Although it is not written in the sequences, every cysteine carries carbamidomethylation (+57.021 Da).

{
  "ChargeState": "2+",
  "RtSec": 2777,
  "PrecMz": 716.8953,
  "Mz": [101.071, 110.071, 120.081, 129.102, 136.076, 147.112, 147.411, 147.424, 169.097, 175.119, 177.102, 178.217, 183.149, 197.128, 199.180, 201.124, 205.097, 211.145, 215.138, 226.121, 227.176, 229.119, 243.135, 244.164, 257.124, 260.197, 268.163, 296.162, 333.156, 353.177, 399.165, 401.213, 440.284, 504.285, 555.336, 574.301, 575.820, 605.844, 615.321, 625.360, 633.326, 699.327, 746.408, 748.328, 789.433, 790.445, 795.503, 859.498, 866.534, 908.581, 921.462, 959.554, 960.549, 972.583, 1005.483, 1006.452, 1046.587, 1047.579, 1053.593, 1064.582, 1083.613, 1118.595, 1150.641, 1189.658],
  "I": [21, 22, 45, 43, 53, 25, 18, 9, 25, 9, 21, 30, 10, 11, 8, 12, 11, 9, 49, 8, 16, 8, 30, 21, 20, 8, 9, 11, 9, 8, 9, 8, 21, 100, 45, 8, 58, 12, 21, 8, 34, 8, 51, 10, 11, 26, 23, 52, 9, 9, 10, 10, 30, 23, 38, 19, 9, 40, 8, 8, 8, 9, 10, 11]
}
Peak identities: Imm-Q 101.071, Imm-F 120.081, y1-H2O 129.102, y1 147.112, a2 177.102, b2 205.097, y2 260.197, b3 333.156, y4-CH4SO 440.284, y4 504.285, b5 574.301, y10-H2O^2 605.844, y5-H2O 615.321, y5 633.326, y6 746.408, y7-CH4SO 795.503, y7 859.498, y8-CH4SO 908.581, y8 972.583, y9-NH3 1083.613
Leading candidate: GFQQLLLEPM[Oxidation]LK
Estimated confidence: firm, 99%
Not ruled out: nothing close
Mods: oxidation on M10 | Precursor error: -2.5 ppm | Share of listed intensity explained: 41% | Bond coverage: 9 of 11 | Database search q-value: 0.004 | Measured neutral mass: 1431.776 Da | Cleavage: one end was not made by the enzyme

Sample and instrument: Experimental condition: run type: standard; material: synthetic tryptic peptide pool. How were the spectra acquired? On Orbitrap Fusion ETD, using HCD. The sample consists of synthetic peptides.